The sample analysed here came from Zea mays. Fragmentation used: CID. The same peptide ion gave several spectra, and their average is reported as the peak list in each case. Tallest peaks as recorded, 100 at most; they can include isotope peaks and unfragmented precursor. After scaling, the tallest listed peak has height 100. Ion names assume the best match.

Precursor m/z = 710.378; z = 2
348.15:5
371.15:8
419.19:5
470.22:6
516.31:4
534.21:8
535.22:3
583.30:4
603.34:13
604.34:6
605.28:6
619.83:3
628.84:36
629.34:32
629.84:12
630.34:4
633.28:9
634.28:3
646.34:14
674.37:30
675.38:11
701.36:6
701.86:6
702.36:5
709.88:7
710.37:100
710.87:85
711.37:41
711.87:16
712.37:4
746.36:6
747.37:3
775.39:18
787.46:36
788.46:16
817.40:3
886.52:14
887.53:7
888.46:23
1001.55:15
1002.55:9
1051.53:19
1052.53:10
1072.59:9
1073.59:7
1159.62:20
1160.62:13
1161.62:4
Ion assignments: 516.31 = y(4)+, 603.34 = y(5)+, 674.37 = y(6)+, 787.46 = y(7)+, 886.52 = y(8)+, 1001.55 = y(9)+, 1072.59 = y(10)+, 1159.62 = y(11)+, 628.84 = y(12)++, 348.15 = b(3)+, 419.19 = b(4)+, 534.21 = b(5)+, 633.28 = b(6)+, 746.36 = b(7)+, 817.40 = b(8)+, 619.83 = y(12)-H2O++, 605.28 = a(6)+, 701.36 = prec-H2O++, 710.37 = prec++, 371.15 = internal PSAD, 470.22 = internal PSADV, 583.30 = internal PSADVL, 535.22 = b(5)+ isotope, 604.34 = y(5)+ isotope, 629.34 = y(12)++ isotope, 629.84 = y(12)++ 2nd isotope, 630.34 = y(12)++ 3rd isotope, 634.28 = b(6)+ isotope, 675.38 = y(6)+ isotope, 701.86 = prec-H2O++ isotope, 702.36 = prec-H2O++ 2nd isotope, 710.87 = prec++ isotope, 711.37 = prec++ 2nd isotope, 711.87 = prec++ 3rd isotope, 747.37 = b(7)+ isotope, 788.46 = y(7)+ isotope, 887.53 = y(8)+ isotope, 1002.55 = y(9)+ isotope, 1073.59 = y(10)+ isotope, 1160.62 = y(11)+ isotope, 1161.62 = y(11)+ 2nd isotope
Suggested sequence: YPSADVLASVIER
Chance of being right: 99%
Lower-ranked matches: -
Molecular formula: C63H102N16O21 | Calculated mass: 1418.7405 Da | Order not fixed by the main ion series: V10-R13